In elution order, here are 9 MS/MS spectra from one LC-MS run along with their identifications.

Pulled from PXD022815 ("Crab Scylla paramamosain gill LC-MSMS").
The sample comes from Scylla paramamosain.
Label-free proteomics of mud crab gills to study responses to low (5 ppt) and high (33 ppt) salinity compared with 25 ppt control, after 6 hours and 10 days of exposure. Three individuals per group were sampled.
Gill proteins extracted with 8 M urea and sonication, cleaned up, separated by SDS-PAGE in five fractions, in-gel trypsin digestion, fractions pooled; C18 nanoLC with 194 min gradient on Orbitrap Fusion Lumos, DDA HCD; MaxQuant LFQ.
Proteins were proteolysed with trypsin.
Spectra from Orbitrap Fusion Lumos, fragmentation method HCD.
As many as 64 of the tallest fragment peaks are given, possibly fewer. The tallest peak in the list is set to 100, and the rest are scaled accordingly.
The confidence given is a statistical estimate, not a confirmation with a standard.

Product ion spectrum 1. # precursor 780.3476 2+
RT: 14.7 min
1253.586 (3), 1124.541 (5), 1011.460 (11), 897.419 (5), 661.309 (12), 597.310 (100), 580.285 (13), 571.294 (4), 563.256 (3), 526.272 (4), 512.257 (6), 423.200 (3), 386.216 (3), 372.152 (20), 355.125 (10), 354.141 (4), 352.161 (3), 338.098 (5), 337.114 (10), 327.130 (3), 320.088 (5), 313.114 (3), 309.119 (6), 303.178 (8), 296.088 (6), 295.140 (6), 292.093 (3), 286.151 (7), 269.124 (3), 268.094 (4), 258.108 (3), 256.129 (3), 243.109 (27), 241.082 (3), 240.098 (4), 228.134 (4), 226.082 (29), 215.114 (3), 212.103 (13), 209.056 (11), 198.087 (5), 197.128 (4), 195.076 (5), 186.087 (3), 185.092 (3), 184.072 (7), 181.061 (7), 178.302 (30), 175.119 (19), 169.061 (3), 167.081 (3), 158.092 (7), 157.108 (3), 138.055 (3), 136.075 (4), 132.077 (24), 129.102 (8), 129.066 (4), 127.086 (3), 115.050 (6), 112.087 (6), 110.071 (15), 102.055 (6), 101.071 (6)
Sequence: NQEINANDPNM(+15.99)QR (0.90)
Mass error: +0.8 ppm
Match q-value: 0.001
Annotation: {"y1": 175.12, "y2": 303.18, "y5": 661.31, "b2": 243.11, "b3": 372.15, "y1-H2O": 157.11, "y1-NH3": 158.09, "y2-NH3": 286.15, "y3-CH4SO": 386.22, "y5-CH4SO": 597.31, "y8-CH4SO": 897.42, "y9-CH4SO": 1011.46, "y10-CH4SO": 1124.54, "y11-CH4SO": 1253.59, "b2-NH3": 226.08, "b3-H2O": 354.14, "b3-NH3": 355.13, "a2": 215.11, "internal NDP": 327.13, "imm(Q)": 101.07, "imm(E)": 102.06, "imm(R-NH3)": 112.09}

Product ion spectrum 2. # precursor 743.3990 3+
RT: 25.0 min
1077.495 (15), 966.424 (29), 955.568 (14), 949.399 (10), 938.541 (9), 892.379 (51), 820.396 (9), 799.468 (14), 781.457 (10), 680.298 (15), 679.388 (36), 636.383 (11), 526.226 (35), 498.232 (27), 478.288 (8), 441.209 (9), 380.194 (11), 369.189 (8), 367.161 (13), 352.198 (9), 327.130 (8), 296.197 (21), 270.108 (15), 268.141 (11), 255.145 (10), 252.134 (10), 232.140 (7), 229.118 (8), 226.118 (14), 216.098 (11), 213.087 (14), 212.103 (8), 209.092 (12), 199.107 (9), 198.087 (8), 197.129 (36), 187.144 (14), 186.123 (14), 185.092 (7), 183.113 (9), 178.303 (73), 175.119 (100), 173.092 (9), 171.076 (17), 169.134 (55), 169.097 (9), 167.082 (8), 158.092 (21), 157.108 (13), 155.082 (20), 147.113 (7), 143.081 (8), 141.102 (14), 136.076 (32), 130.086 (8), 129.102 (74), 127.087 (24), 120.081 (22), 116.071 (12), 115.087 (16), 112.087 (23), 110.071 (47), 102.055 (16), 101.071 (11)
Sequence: (-17.03)-QREEPGPDGKPVPVVVETRR (0.90)
Mass error: +1.9 ppm
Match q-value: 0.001
Annotation: {"y1": 175.12, "y8": 955.57, "y8++": 478.29, "b2": 268.14, "b4": 526.23, "b6": 680.30, "b8": 892.38, "b9": 949.40, "b10": 1077.50, "y1-H2O": 157.11, "y1-NH3": 158.09, "y8-NH3": 938.54, "a3": 369.19, "a4": 498.23, "internal PGP": 252.13, "internal GPD": 270.11, "internal VPV": 296.20, "internal GPDG": 327.13, "internal PGPD": 367.16, "imm(Q)": 101.07, "imm(E)": 102.06, "imm(R-NH3)": 112.09}

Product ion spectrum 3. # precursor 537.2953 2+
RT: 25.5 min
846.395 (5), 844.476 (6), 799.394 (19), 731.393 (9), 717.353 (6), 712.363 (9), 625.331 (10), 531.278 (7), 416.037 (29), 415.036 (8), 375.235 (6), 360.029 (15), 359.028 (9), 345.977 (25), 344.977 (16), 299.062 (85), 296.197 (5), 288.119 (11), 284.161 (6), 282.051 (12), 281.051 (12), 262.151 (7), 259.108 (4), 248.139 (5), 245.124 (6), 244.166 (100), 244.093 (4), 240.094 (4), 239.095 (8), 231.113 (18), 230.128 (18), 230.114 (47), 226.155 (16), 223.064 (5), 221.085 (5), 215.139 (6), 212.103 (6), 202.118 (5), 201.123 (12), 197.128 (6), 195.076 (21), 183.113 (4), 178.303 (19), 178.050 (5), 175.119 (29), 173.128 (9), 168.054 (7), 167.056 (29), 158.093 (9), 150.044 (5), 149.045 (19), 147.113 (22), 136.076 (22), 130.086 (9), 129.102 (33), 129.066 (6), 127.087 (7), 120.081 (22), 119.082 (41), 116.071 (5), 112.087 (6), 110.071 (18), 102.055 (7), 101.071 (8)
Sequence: TQLSLTADPK (0.99)
Mass error: -0.4 ppm
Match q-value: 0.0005
Annotation: {"y1": 147.11, "y2": 244.17, "y5": 531.28, "y7": 731.39, "y8": 844.48, "b2": 230.11, "y1-H2O": 129.10, "y1-NH3": 130.09, "y2-H2O": 226.16, "b2-H2O": 212.10, "a2": 202.12, "internal TAD": 288.12, "imm(Q)": 101.07}
Another precursor seems to contribute: QFSSSYLSR [z=2] - y1 175.12, y2 262.15, y3 375.24, y5 625.33, y6 712.36, y7 799.39

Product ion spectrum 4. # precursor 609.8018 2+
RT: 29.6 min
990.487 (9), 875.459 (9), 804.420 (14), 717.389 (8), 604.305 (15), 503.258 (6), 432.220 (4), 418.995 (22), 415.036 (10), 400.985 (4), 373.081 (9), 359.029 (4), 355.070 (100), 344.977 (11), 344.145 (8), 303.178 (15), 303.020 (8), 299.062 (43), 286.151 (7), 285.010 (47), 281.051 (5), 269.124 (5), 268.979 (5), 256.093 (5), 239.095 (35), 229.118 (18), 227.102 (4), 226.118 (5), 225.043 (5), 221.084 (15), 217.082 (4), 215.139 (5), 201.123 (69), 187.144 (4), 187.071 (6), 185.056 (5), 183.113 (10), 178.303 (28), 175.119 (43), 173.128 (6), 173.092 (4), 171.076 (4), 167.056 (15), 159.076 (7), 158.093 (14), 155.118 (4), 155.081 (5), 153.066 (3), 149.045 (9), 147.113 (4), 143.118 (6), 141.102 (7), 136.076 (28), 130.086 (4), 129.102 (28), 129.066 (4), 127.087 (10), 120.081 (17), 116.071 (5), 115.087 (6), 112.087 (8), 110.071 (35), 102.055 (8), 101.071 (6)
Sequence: DLDASLTAEQR (0.99)
Mass error: +0.2 ppm
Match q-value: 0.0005
Annotation: {"y1": 175.12, "y2": 303.18, "y3": 432.22, "y4": 503.26, "y5": 604.31, "y6": 717.39, "y7": 804.42, "y8": 875.46, "y9": 990.49, "b2": 229.12, "b3": 344.15, "y1-NH3": 158.09, "y2-NH3": 286.15, "a2": 201.12, "imm(Q)": 101.07, "imm(E)": 102.06, "imm(R-NH3)": 112.09}

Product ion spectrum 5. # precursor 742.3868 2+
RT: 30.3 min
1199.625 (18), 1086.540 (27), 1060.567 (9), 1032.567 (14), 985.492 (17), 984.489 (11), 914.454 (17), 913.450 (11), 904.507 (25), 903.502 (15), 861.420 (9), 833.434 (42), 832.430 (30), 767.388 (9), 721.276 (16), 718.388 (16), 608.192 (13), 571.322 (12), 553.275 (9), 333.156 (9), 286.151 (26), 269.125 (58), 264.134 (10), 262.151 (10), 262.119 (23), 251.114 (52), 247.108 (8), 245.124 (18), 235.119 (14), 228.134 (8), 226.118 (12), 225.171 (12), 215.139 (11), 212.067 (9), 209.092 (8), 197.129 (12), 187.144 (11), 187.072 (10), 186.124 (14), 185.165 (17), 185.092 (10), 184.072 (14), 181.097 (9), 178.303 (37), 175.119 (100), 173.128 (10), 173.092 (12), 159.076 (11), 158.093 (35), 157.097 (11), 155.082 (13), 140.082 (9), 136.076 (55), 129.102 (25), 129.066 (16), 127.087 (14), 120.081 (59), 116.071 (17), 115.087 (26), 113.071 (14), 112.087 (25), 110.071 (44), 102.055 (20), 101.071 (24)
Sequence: ERITAFNVQYSR (0.99)
Mass error: +0.8 ppm
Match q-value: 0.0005
Annotation: {"y1": 175.12, "y2": 262.15, "y4": 553.28, "y7": 913.45, "y8": 984.49, "b2": 286.15, "b5": 571.32, "b6": 718.39, "b7": 832.43, "y1-NH3": 158.09, "y2-NH3": 245.12, "b2-NH3": 269.13, "a1": 102.06, "internal AFN": 333.16, "imm(Q)": 101.07, "imm(R-NH3)": 112.09, "imm(F)": 120.08, "imm(Y)": 136.08}

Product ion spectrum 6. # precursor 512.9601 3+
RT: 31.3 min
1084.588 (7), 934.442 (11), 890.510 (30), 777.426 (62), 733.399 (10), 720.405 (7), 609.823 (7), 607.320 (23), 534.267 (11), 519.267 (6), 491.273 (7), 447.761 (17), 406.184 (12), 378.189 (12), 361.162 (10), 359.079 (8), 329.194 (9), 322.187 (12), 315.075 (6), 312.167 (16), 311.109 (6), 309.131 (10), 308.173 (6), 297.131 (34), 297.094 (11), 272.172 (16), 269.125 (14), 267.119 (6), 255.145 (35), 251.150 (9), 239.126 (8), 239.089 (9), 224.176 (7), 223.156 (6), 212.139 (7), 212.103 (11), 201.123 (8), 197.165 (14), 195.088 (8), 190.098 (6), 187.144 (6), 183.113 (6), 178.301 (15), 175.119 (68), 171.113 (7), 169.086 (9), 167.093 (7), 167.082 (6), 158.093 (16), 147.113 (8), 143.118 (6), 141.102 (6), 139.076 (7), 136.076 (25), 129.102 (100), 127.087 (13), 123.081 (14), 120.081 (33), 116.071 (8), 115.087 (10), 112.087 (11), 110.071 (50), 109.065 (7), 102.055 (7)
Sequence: KLPNGHLGISFTPR (0.99)
Mass error: +0.8 ppm
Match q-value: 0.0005
Annotation: {"y1": 175.12, "y2": 272.17, "y5": 607.32, "y6": 720.41, "y7": 777.43, "y8": 890.51, "y10": 1084.59, "y1-NH3": 158.09, "y2-NH3": 255.15, "b2-H2O": 224.18, "internal PNG": 269.13, "internal GHL": 308.17, "internal NGH": 309.13, "internal PNGH": 406.18, "internal PNGHL": 519.27, "imm(H)": 110.07, "imm(R-NH3)": 112.09, "imm(F)": 120.08}

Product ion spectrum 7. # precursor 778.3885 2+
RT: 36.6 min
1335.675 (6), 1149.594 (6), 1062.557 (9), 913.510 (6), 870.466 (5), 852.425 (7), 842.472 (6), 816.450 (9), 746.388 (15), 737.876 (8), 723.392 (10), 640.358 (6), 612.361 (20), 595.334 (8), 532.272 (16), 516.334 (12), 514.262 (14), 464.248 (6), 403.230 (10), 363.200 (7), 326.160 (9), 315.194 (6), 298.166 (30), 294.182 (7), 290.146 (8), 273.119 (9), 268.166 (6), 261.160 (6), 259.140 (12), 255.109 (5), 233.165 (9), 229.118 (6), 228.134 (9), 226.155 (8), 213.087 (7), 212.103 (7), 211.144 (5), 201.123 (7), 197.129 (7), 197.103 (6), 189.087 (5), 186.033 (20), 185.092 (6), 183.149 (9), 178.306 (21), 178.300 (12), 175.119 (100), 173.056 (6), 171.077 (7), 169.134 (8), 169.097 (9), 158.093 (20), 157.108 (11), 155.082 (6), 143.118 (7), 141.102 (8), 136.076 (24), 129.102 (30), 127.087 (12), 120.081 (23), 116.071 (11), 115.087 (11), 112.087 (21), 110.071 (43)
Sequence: RWSPIM(+15.99)FASTSTR (0.90)
Mass error: +0.7 ppm
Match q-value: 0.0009
Annotation: {"y1": 175.12, "y3": 363.20, "y4": 464.25, "b5": 640.36, "y1-H2O": 157.11, "y1-NH3": 158.09, "y2-NH3": 259.14, "y8-CH4SO": 852.43, "y10-CH4SO": 1062.56, "y11-CH4SO": 1149.59, "y12-CH4SO": 1335.68, "b2-NH3": 326.16, "b6-CH4SO": 723.39, "b7-CH4SO": 870.47, "a2": 315.19, "a5": 612.36, "parent-CH4SO++": 746.39, "imm(R-NH3)": 112.09, "imm(F)": 120.08}

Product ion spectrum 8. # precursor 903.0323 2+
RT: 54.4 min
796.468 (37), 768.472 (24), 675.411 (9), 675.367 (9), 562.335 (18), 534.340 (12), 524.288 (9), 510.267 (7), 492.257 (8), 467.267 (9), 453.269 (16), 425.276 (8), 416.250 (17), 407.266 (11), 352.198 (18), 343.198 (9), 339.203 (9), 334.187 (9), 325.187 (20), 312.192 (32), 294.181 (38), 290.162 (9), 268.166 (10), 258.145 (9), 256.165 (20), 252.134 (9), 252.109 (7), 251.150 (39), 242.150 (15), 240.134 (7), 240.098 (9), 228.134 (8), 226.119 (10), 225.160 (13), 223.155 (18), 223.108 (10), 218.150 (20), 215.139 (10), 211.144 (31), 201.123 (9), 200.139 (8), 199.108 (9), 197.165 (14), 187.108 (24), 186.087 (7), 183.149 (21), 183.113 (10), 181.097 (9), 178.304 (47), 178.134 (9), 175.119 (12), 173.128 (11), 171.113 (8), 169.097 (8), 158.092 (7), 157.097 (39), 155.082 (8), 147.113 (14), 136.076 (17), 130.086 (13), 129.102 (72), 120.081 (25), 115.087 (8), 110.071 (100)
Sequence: GVVSLPLTIHLTASPTAK (0.90)
Mass error: +2.3 ppm
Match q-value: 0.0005
Annotation: {"y1": 147.11, "y2": 218.15, "y4": 416.25, "y7": 675.37, "b2": 157.10, "b3": 256.17, "b4": 343.20, "y1-NH3": 130.09, "y2-H2O": 200.14, "y2-NH3": 201.12, "b4-H2O": 325.19, "a2": 129.10, "internal PLT-H2O": 294.18, "internal PLT": 312.19, "internal TIH-H2O": 334.19, "internal TIH": 352.20, "internal LPLT": 425.28, "internal PLTIH": 562.34, "imm(H)": 110.07}

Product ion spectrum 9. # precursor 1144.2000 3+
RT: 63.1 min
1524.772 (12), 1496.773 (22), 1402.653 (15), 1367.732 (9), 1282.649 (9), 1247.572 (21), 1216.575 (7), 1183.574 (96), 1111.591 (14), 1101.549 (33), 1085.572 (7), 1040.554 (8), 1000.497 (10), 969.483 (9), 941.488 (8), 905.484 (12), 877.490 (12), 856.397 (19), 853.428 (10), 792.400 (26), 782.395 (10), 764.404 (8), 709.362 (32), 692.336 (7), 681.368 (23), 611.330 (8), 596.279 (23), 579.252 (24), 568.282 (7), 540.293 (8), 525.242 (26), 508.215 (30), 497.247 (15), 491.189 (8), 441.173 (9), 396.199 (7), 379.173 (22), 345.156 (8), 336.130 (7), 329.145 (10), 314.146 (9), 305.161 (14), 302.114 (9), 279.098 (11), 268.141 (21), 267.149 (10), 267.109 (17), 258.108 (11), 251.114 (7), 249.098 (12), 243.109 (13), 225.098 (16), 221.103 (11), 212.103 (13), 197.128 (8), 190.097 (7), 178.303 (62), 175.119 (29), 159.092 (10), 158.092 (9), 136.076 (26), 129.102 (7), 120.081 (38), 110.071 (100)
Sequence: (-17.03)-QRQEALM(+15.99)LYDVLEHSTDWDTFAGNAAFFR (0.99)
Mass error: +1.7 ppm
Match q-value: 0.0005
Annotation: {"y1": 175.12, "y4": 540.29, "y5": 611.33, "y7": 782.40, "y8": 853.43, "y9": 1000.50, "y10": 1101.55, "y11": 1216.58, "y12": 1402.65, "b2": 268.14, "b3": 396.20, "b4": 525.24, "b5": 596.28, "b6": 709.36, "b7": 856.40, "b8": 969.48, "b10": 1247.57, "y1-NH3": 158.09, "y2-NH3": 305.16, "b2-NH3": 251.11, "b3-NH3": 379.17, "b4-NH3": 508.22, "b5-NH3": 579.25, "b6-NH3": 692.34, "b7-CH4SO": 792.40, "b8-CH4SO": 905.48, "b10-CH4SO": 1183.57, "b11-CH4SO": 1282.65, "b13-CH4SO": 1524.77, "a4": 497.25, "a5": 568.28, "a6": 681.37, "a8": 941.49, "internal HS": 225.10, "internal AGN": 243.11, "internal EH-H2O": 249.10, "internal QE": 258.11, "internal EH": 267.11, "internal YD": 279.10, "internal DW": 302.11, "internal AGNA": 314.15, "internal QEA": 329.15, "internal HSTD": 441.17, "imm(H)": 110.07, "imm(F)": 120.08, "imm(Y)": 136.08, "imm(W)": 159.09}